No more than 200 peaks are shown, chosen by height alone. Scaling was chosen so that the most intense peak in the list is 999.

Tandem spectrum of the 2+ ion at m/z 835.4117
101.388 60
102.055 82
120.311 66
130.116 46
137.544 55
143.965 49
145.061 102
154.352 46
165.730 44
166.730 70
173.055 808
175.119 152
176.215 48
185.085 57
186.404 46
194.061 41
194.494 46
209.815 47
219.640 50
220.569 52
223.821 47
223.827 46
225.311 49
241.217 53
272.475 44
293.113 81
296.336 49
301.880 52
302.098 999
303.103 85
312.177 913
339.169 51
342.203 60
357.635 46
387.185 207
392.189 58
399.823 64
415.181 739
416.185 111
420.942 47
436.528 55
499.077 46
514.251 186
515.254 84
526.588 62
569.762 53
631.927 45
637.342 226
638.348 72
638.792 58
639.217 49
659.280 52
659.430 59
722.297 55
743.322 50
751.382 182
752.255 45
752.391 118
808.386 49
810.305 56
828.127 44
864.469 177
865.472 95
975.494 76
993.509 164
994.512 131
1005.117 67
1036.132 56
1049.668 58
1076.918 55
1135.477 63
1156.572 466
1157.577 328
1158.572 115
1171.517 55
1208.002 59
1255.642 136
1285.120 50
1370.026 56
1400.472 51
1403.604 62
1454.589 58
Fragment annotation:
- 175.119: y1 +R
- 312.177: y2 +H
- 637.342: y5 +PLD
- 751.382: y6 +N
- 864.469: y7 +L
- 993.509: y8 +E
- 1156.572: y9 +Y
- 1255.642: y10 +V
- 173.055: b1 +[+43.0058]-E
- 302.098: b2 +E
- 415.181: b3 +L
- 514.251: b4 +V
- 975.494: y8-H2O
- 145.061: a1
- 387.185: a3
- 293.113: int. YE
- 342.203: int. ELV
- 102.055: imm(E)
- 303.103: b2 isotope
- 416.185: b3 isotope
- 515.254: b4 isotope
- 638.348: y5 isotope
- 752.391: y6 isotope
- 865.472: y7 isotope
- 994.512: y8 isotope
- 1157.577: y9 isotope
- 1158.572: y9 2nd isotope
ID: [+43.0058]-EELVYELNPLDHR 0.99
Mods: carbamylation on the N-terminus
Elemental formula: C73H112N20O25
Calculated mass: 1668.8107 Da
Share of listed intensity explained: 70%
Backbone bonds with an ion: 10 of 12

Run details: The biological material was derived from Homo sapiens. The sample: clinical group: histologically normal; time: adult; material: liver; extract: basic reversed-phase peptide fractionation; method: basic reversed-phase fractionation, LTQ Orbitrap Velos; fraction: 14. The digesting enzyme was trypsin. How were the ions fragmented? By HCD.